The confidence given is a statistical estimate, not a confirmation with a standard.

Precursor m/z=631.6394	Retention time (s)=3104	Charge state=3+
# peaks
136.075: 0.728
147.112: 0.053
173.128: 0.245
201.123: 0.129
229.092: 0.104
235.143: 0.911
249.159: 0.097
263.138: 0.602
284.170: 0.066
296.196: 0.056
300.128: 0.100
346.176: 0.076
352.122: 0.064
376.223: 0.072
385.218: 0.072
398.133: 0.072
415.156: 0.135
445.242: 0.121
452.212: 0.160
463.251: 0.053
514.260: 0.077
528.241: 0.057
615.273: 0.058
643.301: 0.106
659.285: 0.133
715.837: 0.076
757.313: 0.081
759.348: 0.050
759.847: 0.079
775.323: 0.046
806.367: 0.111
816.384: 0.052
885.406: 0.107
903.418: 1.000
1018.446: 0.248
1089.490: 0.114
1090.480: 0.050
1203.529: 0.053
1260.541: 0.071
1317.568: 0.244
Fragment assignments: 147.112 -> y1, 284.170 -> y2, 385.218 -> y3, 514.260 -> y4, 643.301 -> y5, 806.367 -> y6, 903.418 -> y7, 452.212 -> y7 2+, 1018.446 -> y8, 1089.490 -> y9, 1203.529 -> y10, 1260.541 -> y11, 1317.568 -> y12, 659.285 -> y12 2+, 715.837 -> y13 2+, 759.348 -> y14 2+, 263.138 -> b2, 376.223 -> b3, 463.251 -> b4, 885.406 -> y7-H2O, 445.242 -> b4-H2O, 235.143 -> a2, 173.128 -> LS-CO internal, 201.123 -> LS internal, 229.092 -> GGN internal, 300.128 -> GGNA internal, 757.313 -> PYEETH internal, 136.075 -> imm Y, 759.847 -> y14 2+ iso1
ID: VYLSIGGNADPYEETHK, secure
Mods: none; Elemental formula: C84H125N21O29; Calculated mass: 1891.8952 Da; Share of listed intensity explained: 89%; Taxon: Nasonia vitripennis; Precursor neutral mass: 1891.896 Da; Order not shown by the fragments: V1-Y2

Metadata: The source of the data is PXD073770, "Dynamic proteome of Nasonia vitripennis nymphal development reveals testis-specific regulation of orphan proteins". The sample originates from Nasonia vitripennis. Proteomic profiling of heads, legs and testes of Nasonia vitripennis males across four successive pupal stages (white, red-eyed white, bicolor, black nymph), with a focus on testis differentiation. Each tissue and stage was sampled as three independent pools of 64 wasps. Digestion: trypsin. Measured on Q Exactive HF.